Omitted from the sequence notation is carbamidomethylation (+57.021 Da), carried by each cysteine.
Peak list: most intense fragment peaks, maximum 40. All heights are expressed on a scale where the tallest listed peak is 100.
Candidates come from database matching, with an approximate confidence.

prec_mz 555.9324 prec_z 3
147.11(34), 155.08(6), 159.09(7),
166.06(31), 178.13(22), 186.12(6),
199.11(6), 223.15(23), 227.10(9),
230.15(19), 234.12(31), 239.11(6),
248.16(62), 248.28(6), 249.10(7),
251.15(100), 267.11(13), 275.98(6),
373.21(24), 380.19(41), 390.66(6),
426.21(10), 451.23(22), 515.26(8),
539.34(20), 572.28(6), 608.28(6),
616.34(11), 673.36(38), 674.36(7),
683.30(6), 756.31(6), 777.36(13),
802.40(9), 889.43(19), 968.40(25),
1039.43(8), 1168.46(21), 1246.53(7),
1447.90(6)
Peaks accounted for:
mz,ion
147.11,y(1)+ +K
248.16,y(2)+ +T
616.34,y(5)+ +PRD
673.36,y(6)+ +G
802.40,y(7)+ +E
889.43,y(8)+ +S
608.28,y(11)++ +PDN
251.15,b(2)+ +LH
380.19,b(3)+ +E
451.23,b(4)+ +A
777.36,b(7)+ +PDN
230.15,y(2)-H2O+
223.15,a(2)+
155.08,int(GP)
239.11,int(HE-CO)
249.10,int(HE-H2O)
267.11,int(HE)
426.21,int(GPRD)
Proposed sequence: LHEAPDNSEGPRDTK
Probability correct: 99%
Molecular formula: C68H108N22O27 | Precursor error: -0.0 ppm | Explained intensity: 61% | Bonds covered: 9 of 14 | Source protein: Microtubule cross-linking factor 2 (MTCL2, O94964) | Protein positions: 694-708 | Order not shown by the fragments: L1-H2, P5-N7, P11-D13

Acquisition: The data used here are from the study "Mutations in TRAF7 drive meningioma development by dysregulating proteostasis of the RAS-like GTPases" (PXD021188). The sample derives from Homo sapiens. Digested with trypsin. The instrument in this experiment was Q Exactive HF.